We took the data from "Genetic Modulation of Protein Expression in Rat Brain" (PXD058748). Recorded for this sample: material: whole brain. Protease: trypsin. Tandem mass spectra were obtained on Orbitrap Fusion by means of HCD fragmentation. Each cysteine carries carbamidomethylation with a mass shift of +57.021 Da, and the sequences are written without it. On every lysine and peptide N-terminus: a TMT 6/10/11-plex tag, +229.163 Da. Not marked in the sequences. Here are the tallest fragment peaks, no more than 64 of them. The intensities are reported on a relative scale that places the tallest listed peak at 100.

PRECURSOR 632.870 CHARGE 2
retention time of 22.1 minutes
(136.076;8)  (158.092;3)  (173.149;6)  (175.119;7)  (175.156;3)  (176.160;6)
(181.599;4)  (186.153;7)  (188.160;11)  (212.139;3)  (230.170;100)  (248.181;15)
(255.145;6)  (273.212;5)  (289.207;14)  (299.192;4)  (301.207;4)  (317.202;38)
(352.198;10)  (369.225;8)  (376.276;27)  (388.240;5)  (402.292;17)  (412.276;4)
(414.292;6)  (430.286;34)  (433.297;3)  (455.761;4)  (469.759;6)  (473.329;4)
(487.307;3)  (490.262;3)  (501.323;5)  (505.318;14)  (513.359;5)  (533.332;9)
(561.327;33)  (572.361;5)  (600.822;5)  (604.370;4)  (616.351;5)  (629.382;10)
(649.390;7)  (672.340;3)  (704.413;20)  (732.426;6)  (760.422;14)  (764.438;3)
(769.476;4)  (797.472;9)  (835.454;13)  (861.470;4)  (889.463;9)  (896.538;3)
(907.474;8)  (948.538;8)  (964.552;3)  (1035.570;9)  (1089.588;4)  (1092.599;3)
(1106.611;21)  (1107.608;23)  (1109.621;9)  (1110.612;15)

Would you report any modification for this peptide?
No reportable modification.

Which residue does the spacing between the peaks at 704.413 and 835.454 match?
Subtraction gives 131.041, which matches the residue mass of methionine (M) (131.040).

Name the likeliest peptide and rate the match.
SLMAQEK (probable)

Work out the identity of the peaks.
y1 = 376.276, y2 = 505.318, y4 = 704.413, y5 = 835.454, y6 = 948.538, b1 = 317.202, b2 = 430.286, b3 = 561.327, b5 = 760.422, b6 = 889.463, y2-H2O = 487.307, y3-NH3 = 616.351, b2-H2O = 412.276, a1 = 289.207, a2 = 402.292, a3 = 533.332, a5 = 732.426, a6 = 861.470, tag ion = 230.170

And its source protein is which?
Amino acid transporter (Slc1a6, A0ABK0L8R0), residues 557 to 563.

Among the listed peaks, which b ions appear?
b1, b2, b3, b5 and b6.

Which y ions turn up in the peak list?
y1, y2, y4, y5 and y6.

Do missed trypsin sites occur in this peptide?
None.